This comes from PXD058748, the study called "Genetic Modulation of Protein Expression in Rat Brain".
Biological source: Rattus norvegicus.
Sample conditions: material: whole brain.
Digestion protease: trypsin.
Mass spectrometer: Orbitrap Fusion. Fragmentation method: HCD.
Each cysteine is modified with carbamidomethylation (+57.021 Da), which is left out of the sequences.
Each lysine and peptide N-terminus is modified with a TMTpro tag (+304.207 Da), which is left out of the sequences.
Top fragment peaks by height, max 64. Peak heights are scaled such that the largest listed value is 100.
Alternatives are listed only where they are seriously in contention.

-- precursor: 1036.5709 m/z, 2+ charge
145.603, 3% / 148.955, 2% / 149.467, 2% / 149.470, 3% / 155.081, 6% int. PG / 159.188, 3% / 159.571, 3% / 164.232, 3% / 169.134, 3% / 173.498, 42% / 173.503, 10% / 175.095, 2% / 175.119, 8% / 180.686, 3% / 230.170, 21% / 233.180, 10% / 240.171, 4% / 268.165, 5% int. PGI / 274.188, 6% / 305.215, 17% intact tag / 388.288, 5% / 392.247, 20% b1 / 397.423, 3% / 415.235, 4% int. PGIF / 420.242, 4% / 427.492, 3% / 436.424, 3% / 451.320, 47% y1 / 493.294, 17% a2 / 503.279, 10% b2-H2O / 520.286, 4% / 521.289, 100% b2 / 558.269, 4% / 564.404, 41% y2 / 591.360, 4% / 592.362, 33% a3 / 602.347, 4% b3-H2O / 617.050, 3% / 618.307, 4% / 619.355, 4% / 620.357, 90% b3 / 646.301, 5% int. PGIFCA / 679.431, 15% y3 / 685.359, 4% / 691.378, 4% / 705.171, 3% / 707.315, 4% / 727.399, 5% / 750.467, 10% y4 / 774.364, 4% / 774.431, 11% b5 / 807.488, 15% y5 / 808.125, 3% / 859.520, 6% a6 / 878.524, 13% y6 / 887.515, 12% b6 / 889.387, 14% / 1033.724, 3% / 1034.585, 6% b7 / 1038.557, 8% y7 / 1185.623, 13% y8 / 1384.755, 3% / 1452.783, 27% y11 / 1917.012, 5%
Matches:
  SEVPGIFCAGADLK [very strong]
Modified residues: only the fixed ones
Formula: C80[13C]14H152N18[15N]4O27S
Error: +0.2 ppm
Explained intensity: 71%
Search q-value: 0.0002
Protein match: Methylglutaconyl-CoA hydratase, mitochondrial (Auh, F1LU71)
Protein positions: 107-120
Precursor neutral mass: 2071.127 Da